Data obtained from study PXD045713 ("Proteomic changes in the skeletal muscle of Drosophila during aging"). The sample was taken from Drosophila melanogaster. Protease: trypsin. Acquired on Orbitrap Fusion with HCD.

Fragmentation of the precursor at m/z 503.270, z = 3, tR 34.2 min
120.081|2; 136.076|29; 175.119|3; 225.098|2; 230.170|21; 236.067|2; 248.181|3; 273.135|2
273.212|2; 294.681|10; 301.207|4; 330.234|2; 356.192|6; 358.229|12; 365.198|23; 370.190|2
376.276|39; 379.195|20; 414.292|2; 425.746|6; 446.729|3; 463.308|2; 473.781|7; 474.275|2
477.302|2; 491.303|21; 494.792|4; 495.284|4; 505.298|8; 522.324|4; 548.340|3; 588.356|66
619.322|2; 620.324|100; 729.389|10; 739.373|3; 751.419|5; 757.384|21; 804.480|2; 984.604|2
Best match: (tmt)-QFDHYPDK(tmt), probability 0.99
Modified residues: a TMT 6/10/11-plex tag on the N-terminus and a TMT 6/10/11-plex tag on K8 | Chemical formula: C64[13C]8H104N14[15N]2O19 | Calculated monoisotopic mass: 1506.7873 Da | Intensity explained: 81% | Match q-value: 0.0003 | From protein: Identity crisis (idc, Q9VDQ3) | Protein positions: 60-67 | Measured neutral mass: 1506.788 Da
Ions assigned: b3 = 620.324; y3 = 588.356; y1 = 376.276; Imm-Y = 136.076; y2 = 491.303; tag ion = 230.170; b4 = 757.384; b4++ = 379.195; b1 = 358.229; y3++ = 294.681; a4 = 729.389; b2 = 505.298; y4 = 751.419; b4-H2O = 739.373; a1 = 330.234; Imm-F = 120.081; a2 = 477.302; y2-NH3 = 474.275; b4-H2O++ = 370.190